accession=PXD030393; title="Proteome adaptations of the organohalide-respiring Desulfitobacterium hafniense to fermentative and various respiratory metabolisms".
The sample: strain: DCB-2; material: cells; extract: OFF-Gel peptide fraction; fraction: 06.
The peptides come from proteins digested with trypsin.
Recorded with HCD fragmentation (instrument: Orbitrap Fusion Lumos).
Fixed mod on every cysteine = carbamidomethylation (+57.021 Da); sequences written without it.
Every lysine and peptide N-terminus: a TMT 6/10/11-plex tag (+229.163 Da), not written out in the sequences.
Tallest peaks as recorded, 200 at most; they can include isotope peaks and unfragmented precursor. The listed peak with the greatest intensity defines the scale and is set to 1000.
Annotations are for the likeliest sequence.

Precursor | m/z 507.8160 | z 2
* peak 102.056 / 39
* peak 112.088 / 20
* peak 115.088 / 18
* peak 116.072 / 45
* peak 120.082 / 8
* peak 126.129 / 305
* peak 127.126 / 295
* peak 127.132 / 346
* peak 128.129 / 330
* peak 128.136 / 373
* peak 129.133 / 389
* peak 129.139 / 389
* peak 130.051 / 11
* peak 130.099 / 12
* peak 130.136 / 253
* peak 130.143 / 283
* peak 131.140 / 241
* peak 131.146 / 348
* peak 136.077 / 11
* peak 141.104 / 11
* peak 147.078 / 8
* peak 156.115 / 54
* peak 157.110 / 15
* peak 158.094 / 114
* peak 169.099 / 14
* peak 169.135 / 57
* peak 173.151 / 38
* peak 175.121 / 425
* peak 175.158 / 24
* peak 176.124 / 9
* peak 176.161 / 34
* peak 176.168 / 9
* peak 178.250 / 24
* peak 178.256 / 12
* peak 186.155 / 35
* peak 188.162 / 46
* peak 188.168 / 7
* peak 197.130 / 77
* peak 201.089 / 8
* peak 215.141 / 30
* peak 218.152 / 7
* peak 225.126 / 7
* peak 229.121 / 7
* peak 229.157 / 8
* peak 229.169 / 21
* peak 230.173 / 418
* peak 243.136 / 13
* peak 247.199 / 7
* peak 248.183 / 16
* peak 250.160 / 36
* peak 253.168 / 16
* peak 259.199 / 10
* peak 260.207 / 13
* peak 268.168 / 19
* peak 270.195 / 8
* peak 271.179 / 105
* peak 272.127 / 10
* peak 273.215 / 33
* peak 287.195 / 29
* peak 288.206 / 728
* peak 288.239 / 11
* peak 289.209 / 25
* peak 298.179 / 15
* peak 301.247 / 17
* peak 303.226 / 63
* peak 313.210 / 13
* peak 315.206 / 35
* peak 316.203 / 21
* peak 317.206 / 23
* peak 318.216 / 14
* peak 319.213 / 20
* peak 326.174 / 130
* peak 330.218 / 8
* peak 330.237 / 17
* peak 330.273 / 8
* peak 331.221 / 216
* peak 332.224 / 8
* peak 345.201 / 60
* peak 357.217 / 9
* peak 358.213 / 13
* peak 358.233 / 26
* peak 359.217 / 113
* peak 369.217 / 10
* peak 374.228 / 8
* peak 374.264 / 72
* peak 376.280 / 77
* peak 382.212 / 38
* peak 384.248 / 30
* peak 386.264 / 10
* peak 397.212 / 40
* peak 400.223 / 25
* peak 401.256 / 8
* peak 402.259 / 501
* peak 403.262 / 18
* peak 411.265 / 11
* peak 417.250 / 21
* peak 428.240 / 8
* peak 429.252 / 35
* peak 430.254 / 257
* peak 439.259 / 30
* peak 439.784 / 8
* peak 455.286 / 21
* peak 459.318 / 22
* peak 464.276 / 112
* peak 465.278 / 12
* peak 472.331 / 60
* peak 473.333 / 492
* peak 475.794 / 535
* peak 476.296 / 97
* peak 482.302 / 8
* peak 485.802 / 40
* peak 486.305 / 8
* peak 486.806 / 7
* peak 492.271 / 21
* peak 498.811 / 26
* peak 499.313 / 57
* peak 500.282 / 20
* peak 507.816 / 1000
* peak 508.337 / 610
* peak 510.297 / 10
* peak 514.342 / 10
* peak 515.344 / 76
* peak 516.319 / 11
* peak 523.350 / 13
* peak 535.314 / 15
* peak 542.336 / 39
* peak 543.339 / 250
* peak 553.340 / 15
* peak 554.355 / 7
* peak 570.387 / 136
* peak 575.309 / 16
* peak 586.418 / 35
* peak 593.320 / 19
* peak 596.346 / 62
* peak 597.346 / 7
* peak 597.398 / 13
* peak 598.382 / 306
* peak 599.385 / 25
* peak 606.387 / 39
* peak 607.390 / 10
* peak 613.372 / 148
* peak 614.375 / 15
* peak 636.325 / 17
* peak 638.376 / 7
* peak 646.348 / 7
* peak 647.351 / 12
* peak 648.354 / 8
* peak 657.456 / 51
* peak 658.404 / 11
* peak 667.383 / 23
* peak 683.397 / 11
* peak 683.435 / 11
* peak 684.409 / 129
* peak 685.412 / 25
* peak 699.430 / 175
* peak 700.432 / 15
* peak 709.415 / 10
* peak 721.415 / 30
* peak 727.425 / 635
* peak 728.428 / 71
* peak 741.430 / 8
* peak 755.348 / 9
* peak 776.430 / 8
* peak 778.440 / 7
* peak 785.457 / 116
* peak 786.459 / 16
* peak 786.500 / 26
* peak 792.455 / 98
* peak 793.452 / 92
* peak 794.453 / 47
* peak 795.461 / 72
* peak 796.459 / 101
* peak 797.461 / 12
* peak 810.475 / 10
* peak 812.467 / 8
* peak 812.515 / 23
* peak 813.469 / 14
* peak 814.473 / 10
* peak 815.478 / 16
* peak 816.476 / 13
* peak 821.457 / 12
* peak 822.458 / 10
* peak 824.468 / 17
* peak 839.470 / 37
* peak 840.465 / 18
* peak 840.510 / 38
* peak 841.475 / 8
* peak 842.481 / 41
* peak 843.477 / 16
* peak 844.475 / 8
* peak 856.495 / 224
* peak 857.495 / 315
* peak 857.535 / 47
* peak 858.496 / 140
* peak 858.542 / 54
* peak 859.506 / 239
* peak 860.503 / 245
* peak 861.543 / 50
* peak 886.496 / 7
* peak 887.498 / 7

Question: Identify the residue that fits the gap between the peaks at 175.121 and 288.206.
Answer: The step is 113.085; leucine or isoleucine (L/I) has residue mass 113.084 and matches it.

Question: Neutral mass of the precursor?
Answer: Using (m/z − 1.00728) × 2, the mass is 1013.617 Da.

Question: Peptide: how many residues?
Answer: The peptide is 7 residues long.

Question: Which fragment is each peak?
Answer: 175.121: y1; 288.206: y2; 417.250: y3; 516.319: y4; 613.372: y5; 684.409: y6; 331.221: b1; 402.259: b2; 499.313: b3; 598.382: b4; 727.425: b5; 840.510: b6; 157.110: y1-H2O; 158.094: y1-NH3; 270.195: y2-H2O; 271.179: y2-NH3; 400.223: y3-NH3; 596.346: y5-NH3; 667.383: y6-NH3; 384.248: b2-H2O; 709.415: b5-H2O; 303.226: a1; 374.264: a2; 570.387: a4; 699.430: a5; 812.515: a6; 498.811: p-H2O^2+; 507.816: p^2+; 268.168: APV internal; 326.174: PVE internal; 397.212: APVE internal; 439.259: PVEI internal; 102.056: imm E; 112.088: imm R-NH3; 230.173: whole tag; 126.129: reporter ion; 127.126: reporter ion; 127.132: reporter ion; 128.129: reporter ion; 128.136: reporter ion; 129.133: reporter ion; 129.139: reporter ion; 130.136: reporter ion; 130.143: reporter ion; 131.140: reporter ion; 131.146: reporter ion; 176.124: y1 isotope; 289.209: y2 isotope; 332.224: b1 isotope; 403.262: b2 isotope; 597.346: y5-NH3 isotope; 599.385: b4 isotope; 614.375: y5 isotope; 685.412: y6 isotope; 700.432: a5 isotope; 728.428: b5 isotope

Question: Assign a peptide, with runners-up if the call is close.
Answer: TAPVEIR [secure, 99%]

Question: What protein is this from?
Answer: Glutamyl-tRNA reductase (hemA, B8G2M3), residues 12 to 18.